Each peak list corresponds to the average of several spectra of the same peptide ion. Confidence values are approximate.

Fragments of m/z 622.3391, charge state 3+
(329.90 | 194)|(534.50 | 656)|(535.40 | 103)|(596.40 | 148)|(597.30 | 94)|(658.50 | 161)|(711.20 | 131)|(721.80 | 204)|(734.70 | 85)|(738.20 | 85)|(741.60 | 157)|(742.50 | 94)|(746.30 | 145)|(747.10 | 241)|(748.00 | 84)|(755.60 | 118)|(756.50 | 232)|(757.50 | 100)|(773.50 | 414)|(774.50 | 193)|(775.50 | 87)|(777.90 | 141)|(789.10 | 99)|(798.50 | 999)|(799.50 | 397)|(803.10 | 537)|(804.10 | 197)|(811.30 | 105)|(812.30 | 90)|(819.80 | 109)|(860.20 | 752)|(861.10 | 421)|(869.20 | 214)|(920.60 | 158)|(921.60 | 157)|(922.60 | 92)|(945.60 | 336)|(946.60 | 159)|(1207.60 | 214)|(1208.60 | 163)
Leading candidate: VQRLVSDFFDGRALNK
P(correct): 99%
Could also be: none found
Molecular formula: C83H133N25O24
Intensity explained: 68%
Cleavages seen: 10 of 15
Protein match: Ribosome-associated molecular chaperone sks2 (sks2, Q10284)
Residues: 348-363
Order not fixed by the main ion series: V1-Q2, L4-V5, S6-D7, G11-R12, A13-L14
What each peak is:
(329.90 | 194) = y6(2+)|(534.50 | 656) = y9(2+)|(535.40 | 103) = none|(596.40 | 148) = b5|(597.30 | 94) = none|(658.50 | 161) = y6|(711.20 | 131) = b12(2+)|(721.80 | 204) = none|(734.70 | 85) = none|(738.20 | 85) = none|(741.60 | 157) = y13(2+)|(742.50 | 94) = none|(746.30 | 145) = none|(747.10 | 241) = none|(748.00 | 84) = none|(755.60 | 118) = none|(756.50 | 232) = y7-NH3|(757.50 | 100) = y7-NH3+i|(773.50 | 414) = y7|(774.50 | 193) = y7+i|(775.50 | 87) = none|(777.90 | 141) = none|(789.10 | 99) = none|(798.50 | 999) = b7|(799.50 | 397) = b7+i|(803.10 | 537) = b14(2+)|(804.10 | 197) = none|(811.30 | 105) = none|(812.30 | 90) = none|(819.80 | 109) = y14(2+)|(860.20 | 752) = b15(2+)|(861.10 | 421) = none|(869.20 | 214) = none|(920.60 | 158) = y8|(921.60 | 157) = none|(922.60 | 92) = none|(945.60 | 336) = b8|(946.60 | 159) = b8+i|(1207.60 | 214) = b10|(1208.60 | 163) = b10+i

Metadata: The biological source of the sample is Schizosaccharomyces pombe. Fragmentation = CID. Fragment m/z values are accurate only to about 0.5.